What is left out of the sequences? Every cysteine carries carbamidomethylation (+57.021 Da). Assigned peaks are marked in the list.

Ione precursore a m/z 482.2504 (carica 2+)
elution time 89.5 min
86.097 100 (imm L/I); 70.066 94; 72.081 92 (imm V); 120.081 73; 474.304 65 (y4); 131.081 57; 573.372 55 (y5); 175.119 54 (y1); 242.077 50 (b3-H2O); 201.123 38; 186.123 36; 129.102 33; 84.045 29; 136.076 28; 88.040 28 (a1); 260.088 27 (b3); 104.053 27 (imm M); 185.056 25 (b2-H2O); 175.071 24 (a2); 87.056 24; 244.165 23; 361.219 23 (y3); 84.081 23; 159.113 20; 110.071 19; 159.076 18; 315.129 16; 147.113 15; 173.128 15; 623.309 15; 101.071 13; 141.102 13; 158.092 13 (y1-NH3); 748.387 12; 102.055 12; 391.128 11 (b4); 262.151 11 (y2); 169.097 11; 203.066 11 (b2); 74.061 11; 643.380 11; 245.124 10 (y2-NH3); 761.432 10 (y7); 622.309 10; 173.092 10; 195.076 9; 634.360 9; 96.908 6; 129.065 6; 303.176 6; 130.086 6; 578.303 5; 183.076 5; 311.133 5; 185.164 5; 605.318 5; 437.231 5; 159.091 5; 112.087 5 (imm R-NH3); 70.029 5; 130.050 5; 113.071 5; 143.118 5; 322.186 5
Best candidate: DSGMVIVSR 99%
Elemental formula: C39H70N12O14S | Precursor error: +0.8 ppm | Bonds covered: 7 of 8

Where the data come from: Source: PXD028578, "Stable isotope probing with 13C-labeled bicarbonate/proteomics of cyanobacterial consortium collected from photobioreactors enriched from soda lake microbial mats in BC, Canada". Sample details: organism: cyanobacterial consortium (Candidatus Phormidium alkaliphilum with heterotrophic bacteria); material: cell pellet; treatment: 13C-bicarbonate (2% 13C); setting: stirred photobioreactor, 16:8 h light:dark. enzyme=trypsin. The spectra come from Q Exactive, and fragmentation was by HCD.